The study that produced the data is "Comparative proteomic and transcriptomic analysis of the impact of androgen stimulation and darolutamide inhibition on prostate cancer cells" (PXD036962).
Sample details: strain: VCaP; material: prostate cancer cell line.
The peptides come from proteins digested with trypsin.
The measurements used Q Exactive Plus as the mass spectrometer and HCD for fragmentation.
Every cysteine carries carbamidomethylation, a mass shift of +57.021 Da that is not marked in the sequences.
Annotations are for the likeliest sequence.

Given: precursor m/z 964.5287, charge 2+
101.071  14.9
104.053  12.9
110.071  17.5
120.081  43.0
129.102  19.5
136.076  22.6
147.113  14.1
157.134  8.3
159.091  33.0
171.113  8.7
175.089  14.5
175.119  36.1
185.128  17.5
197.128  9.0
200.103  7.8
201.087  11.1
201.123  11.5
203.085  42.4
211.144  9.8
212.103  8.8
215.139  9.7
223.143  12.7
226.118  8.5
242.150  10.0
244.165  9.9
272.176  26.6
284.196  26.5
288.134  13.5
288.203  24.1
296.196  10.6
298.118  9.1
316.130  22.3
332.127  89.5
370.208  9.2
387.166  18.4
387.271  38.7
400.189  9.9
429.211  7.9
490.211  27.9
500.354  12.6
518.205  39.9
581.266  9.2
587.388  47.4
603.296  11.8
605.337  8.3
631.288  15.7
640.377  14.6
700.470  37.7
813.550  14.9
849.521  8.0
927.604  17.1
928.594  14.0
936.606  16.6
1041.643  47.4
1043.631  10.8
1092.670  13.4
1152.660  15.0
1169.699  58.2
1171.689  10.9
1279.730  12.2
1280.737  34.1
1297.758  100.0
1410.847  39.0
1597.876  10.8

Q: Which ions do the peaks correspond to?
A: Q immonium 101.071, M immonium 104.053, W immonium 159.091, a2 175.089, y1 175.119, int AE 201.087, int LS 201.123, b2 203.085, int IQ 242.150, int EW-28 288.134, y2 288.203, int EW-18 298.118, int EW 316.130, b3 332.127, int IQQ 370.208, int AEW 387.166, y3 387.271, int EWI 429.211, a4 490.211, y4 500.354, b4 518.205, y5 587.388, a5 603.296, b5 631.288, y11-18^2 640.377, y6 700.470, y7 813.550, y8 927.604, y9 1041.643, y10-17 1152.660, y10 1169.699, y11-17 1280.737, y11 1297.758, y12 1410.847

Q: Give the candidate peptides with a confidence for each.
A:
* MAEWIQQNNILSIVLR (99%)

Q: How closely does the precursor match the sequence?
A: From the calculated m/z, 964.5248, an error of +4.1 ppm follows.

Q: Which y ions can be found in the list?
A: y1, y2, y3, y4, y5, y6, y7, y8, y9, y10, y11 and y12.

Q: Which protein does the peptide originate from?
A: Ubiquitin carboxyl-terminal hydrolase 9X (USP9X, Q93008), residues 386 to 401.